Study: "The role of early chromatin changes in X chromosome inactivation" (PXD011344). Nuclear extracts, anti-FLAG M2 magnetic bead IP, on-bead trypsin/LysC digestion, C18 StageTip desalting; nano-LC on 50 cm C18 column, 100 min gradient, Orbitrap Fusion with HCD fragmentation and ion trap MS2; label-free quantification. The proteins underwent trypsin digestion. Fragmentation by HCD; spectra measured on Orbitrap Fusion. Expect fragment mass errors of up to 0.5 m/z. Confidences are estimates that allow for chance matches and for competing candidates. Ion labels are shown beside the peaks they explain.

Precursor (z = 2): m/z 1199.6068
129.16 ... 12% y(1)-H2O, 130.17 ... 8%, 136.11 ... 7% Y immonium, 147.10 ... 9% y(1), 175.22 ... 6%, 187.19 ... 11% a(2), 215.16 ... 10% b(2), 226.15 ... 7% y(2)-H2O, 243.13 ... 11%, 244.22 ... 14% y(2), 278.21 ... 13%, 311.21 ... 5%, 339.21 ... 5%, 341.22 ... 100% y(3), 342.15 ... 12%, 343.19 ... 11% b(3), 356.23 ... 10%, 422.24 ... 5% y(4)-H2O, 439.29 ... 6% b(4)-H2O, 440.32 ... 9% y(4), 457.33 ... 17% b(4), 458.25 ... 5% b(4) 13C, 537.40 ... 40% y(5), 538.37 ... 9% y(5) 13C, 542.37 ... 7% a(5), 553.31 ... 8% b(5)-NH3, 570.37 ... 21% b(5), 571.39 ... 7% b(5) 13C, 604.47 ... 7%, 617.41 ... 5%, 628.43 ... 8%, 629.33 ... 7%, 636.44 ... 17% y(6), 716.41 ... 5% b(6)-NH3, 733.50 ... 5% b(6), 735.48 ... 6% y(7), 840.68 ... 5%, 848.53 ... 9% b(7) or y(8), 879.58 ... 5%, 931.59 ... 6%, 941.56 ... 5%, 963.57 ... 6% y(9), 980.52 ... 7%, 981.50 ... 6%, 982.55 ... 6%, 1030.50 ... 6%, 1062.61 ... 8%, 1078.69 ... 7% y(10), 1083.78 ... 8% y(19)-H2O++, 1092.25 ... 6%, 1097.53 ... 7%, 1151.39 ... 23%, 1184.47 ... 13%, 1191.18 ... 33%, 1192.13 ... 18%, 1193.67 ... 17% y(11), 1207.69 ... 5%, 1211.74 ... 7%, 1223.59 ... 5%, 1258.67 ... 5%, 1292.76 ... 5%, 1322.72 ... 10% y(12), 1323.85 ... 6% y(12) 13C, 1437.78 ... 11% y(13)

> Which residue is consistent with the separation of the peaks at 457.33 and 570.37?
They sit 113.04 apart, and that matches leucine or isoleucine (L/I) (residue mass 113.08).

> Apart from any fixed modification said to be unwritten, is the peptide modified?
No modification to report.

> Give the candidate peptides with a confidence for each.
TIQNLYDLDEDDDIVVPVPPK, 99%

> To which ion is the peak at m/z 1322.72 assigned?
m/z 1322.72 is identified as y(12), representing the last 12 residues (EDDDIVVPVPPK), charge 1+.

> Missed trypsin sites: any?
Zero.